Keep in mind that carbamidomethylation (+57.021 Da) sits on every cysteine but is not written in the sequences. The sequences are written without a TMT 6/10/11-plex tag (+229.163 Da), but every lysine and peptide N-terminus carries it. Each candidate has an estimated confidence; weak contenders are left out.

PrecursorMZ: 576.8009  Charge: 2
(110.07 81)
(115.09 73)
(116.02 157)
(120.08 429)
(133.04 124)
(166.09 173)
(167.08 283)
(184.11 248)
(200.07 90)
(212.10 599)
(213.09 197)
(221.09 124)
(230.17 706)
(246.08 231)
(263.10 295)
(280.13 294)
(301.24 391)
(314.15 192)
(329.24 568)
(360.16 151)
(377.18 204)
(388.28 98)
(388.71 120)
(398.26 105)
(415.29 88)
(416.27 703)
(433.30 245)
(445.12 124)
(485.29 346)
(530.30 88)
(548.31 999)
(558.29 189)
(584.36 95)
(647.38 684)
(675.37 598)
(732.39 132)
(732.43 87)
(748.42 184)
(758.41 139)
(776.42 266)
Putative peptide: VSCVTPNF
Confidence: confident
Mods: only the fixed ones
Elemental formula: C48[13C]4H82N11[15N]O15S
Precursor mass error: +2.1 ppm
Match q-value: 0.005
Order not shown by the fragments: C3-V4
Fragment ions: 548.31 [a3]; 230.17 [intact tag]; 416.27 [b2]; 647.38 [a4]; 212.10 [internal PN]; 675.37 [b4]; 329.24 [b1]; 120.08 [F immonium]; 301.24 [a1]; 263.10 [y2-NH3]; 280.13 [y2]; 776.42 [b5]; 184.11 [internal PN-CO]; 377.18 [y3]; 558.29 [b3-H2O]; 748.42 [a5]; 166.09 [y1]; 360.16 [y3-NH3]; 758.41 [b5-H2O]; 133.04 [C(cam) immonium]; 398.26 [b2-H2O]; 388.28 [a2]

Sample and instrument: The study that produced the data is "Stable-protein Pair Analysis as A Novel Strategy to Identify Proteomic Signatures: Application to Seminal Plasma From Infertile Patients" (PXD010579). The sample derives from Homo sapiens. The sample: material: seminal plasma. The proteins had been digested by trypsin. Fragment spectra were generated by HCD and measured on LTQ Orbitrap Velos.